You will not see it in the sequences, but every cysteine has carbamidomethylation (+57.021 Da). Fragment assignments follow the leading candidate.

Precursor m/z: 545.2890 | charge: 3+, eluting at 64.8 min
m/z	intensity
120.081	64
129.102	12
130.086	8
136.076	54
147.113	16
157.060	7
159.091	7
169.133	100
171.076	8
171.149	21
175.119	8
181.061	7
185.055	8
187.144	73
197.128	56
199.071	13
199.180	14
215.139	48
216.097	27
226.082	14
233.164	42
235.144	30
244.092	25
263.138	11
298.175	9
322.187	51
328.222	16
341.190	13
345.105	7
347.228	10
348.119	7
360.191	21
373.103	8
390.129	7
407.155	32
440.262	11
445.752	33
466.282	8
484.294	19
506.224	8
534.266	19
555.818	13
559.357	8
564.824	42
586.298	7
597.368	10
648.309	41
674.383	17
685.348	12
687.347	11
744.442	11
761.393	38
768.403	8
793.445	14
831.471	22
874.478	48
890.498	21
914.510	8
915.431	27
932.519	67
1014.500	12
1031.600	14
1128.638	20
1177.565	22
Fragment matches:
ion	m/z
y(8)	932.519
imm F	120.081
imm Y	136.076
y(10)++	564.824
b(3)	407.155
a(2)	216.097
b(2)	244.092
y(7)	831.471
internal-YVP	360.191
y(10)	1128.638
y(1)	147.113
b(2)-H2O	226.082
y(10)-H2O++	555.818
y(1)-H2O	129.102
y(6)	744.442
y(5)	597.368
y(3)	347.228
internal-PVT	298.175
y(1)-NH3	130.086
y(8)-H2O	914.510
b(4)	506.224
b(3)-NH3	390.129
Best match: NEYVPVTSFIHTVK (99%)
Modified residues: none; Molecular formula: C76H116N18O22; Calculated mass: 1632.8512 Da; Precursor error: -3.7 ppm; Bond coverage: 9 of 13; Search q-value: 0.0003; From protein: Porin (PBR_0518, D8DYZ0); Species: Segatella baroniae; Neutral mass: 1632.845 Da
Likely co-fragmented peptide: FIPVYVTENMVGHK/3 at m/z 545.29, with y(3) 341.190, y(4) 440.262, y(6) 685.348, y(8) 915.431, y(9) 1014.500, y(10) 1177.565

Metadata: Sample origin: Segatella baroniae B14. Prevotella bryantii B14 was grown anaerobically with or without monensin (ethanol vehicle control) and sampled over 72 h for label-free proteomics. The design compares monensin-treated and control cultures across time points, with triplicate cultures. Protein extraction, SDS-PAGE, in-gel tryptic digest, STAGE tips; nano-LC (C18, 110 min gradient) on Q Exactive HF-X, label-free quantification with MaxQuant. Conditions of this sample: strain: B14; material: cells; medium: M2-B. The proteins were cleaved with trypsin. Dissociation method: HCD.